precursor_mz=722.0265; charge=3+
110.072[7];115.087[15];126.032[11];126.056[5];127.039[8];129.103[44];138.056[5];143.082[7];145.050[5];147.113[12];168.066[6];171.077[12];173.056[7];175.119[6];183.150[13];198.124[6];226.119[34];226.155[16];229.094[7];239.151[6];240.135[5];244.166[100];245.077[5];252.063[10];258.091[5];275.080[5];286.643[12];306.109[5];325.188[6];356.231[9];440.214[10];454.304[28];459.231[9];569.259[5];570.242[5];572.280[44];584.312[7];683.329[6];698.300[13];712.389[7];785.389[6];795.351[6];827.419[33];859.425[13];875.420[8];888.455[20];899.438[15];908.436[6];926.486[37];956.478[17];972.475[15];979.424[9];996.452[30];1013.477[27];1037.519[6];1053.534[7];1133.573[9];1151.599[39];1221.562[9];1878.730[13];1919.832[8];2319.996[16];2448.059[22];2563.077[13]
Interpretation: KQVNNSNNNPQVDEEPIPK, probability 99%
PTMs: none
Molecular formula: C90H146N28O34
Theoretical neutral mass: 2163.0556 Da
Precursor mass error: +0.9 ppm
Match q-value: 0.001
Organism: Exaiptasia diaphana
Measured neutral mass: 2163.058 Da
Stretches of unproven order: K1-V3, S6-N7, P10-Q11, P16-I17
Explained peaks:
110.072[7] [unassigned];115.087[15] [unassigned];126.032[11] [unassigned];126.056[5] [unassigned];127.039[8] [unassigned];129.103[44] [y1-H2O];138.056[5] [unassigned];143.082[7] [unassigned];145.050[5] [unassigned];147.113[12] [y1];168.066[6] [unassigned];171.077[12] [unassigned];173.056[7] [unassigned];175.119[6] [unassigned];183.150[13] [unassigned];198.124[6] [int. PQ-CO];226.119[34] [int. PQ];226.155[16] [y2-H2O];229.094[7] [int. NN];239.151[6] [b2-H2O];240.135[5] [b2-NH3];244.166[100] [y2];245.077[5] [int. DE];252.063[10] [unassigned];258.091[5] [unassigned];275.080[5] [unassigned];286.643[12] [unassigned];306.109[5] [unassigned];325.188[6] [int. PQV];356.231[9] [b3];440.214[10] [int. PQVD];454.304[28] [y4];459.231[9] [unassigned];569.259[5] [int. PQVDE];570.242[5] [unassigned];572.280[44] [unassigned];584.312[7] [b5];683.329[6] [unassigned];698.300[13] [int. PQVDEE];712.389[7] [y6];785.389[6] [b7];795.351[6] [unassigned];827.419[33] [y7];859.425[13] [unassigned];875.420[8] [unassigned];888.455[20] [unassigned];899.438[15] [b8];908.436[6] [unassigned];926.486[37] [y8];956.478[17] [unassigned];972.475[15] [unassigned];979.424[9] [unassigned];996.452[30] [b9-NH3];1013.477[27] [b9];1037.519[6] [y9-NH3];1053.534[7] [unassigned];1133.573[9] [unassigned];1151.599[39] [y10];1221.562[9] [b11-NH3];1878.730[13] [unassigned];1919.832[8] [unassigned];2319.996[16] [unassigned];2448.059[22] [unassigned];2563.077[13] [unassigned]

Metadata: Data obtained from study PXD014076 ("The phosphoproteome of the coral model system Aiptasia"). The sample was taken from Exaiptasia diaphana. Sample conditions: material: whole anemones; extract: TiO2 phosphopeptide enrichment after high pH fractionation. Protein cleavage by trypsin. The peak lists were processed by MaxQuant, which moves fragments of known charge to their 1+ m/z.